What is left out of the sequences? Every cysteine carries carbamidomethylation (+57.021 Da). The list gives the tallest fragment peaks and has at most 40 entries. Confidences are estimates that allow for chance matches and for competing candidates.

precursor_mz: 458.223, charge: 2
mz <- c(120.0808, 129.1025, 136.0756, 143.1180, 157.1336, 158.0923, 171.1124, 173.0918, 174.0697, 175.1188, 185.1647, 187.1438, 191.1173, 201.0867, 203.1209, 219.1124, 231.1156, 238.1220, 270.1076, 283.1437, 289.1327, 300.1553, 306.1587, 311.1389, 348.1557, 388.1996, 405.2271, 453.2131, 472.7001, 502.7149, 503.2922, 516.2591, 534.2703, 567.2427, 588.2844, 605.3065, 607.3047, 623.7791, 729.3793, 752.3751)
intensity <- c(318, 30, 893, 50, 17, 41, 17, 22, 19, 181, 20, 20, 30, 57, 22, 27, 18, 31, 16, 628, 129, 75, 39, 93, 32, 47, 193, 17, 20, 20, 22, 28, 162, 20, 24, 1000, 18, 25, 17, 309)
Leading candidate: YFAEVMR
Estimated confidence: high, 99%
Other possibilities: none
Modified residues: none
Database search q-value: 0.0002
Neutral mass: 914.431 Da
Order taken from the database: none
Fragment assignments:
175.1188  y1
306.1587  y2
405.2271  y3
534.2703  y4
605.3065  y5
752.3751  y6
311.1389  b2
158.0923  y1-NH3
289.1327  y2-NH3
388.1996  y3-NH3
516.2591  y4-H2O
588.2844  y5-NH3
283.1437  a2
173.0918  internal AE-CO
191.1173  internal FA-CO
201.0867  internal AE
203.1209  internal VM-CO
219.1124  internal FA
231.1156  internal VM
300.1553  internal AEV
348.1557  internal FAE
120.0808  imm F
136.0756  imm Y

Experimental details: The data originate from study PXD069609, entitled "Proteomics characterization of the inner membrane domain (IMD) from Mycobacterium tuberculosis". Source organism: Mycobacterium tuberculosis TBR27. Recorded for this sample: material: inner membrane domain fraction; medium: Middlebrook 7H9 with OADC. The digest was prepared with trypsin. The experiment used Q Exactive as its mass spectrometer.